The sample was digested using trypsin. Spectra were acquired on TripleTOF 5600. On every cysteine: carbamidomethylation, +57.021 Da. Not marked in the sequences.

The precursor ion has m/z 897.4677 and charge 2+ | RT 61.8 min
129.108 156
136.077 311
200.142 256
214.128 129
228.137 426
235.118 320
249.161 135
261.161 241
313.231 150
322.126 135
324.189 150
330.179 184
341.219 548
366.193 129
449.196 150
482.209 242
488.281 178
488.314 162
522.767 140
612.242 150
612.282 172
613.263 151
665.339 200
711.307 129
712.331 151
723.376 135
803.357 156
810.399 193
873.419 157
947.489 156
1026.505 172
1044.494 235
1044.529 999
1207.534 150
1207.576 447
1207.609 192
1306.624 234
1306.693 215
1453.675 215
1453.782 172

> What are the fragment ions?
mz,ion
136.077,Imm-Y
200.142,a2
228.137,b2
235.118,int PH
261.161,int LF
324.189,b3-NH3
341.219,b3
488.281,b4
522.767,y9²⁺
723.376,y6
810.399,y7
1026.505,y9-H2O
1044.529,y9
1207.576,y10

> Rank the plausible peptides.
1. NLLFVYPHSLNFSSR (prob. 0.99)

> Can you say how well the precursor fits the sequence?
Calculated m/z 897.4703 implies an error of -2.9 ppm.

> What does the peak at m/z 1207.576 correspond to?
The signal at m/z 1207.576 is annotated y10: the last 10 residues (YPHSLNFSSR), charge 1+.

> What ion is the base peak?
The peak at m/z 1044.529 comes from y9, that is, the last 9 residues (PHSLNFSSR), charge 1+.